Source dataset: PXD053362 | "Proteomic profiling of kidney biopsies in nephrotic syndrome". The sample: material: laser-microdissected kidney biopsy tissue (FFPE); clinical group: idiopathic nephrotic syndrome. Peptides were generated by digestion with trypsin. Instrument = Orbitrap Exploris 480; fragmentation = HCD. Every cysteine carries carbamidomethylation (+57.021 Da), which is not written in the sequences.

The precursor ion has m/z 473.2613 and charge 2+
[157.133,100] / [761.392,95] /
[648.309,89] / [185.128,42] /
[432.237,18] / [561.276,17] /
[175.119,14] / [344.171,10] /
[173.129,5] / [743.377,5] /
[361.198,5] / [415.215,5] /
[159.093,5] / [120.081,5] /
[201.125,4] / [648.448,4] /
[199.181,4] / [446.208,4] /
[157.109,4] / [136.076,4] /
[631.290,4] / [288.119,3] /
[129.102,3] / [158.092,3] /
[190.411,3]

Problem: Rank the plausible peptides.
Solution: AIISEAWR (prob. 0.99)

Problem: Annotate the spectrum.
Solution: 175.119 [y1], 361.198 [y2], 432.237 [y3], 561.276 [y4], 648.309 [y5], 761.392 [y6], 185.128 [b2], 157.109 [y1-H2O], 158.092 [y1-NH3], 344.171 [y2-NH3], 743.377 [y6-H2O], 157.133 [a2], 173.129 [internal IS-CO], 201.125 [internal IS], 288.119 [internal SEA], 159.093 [immonium W]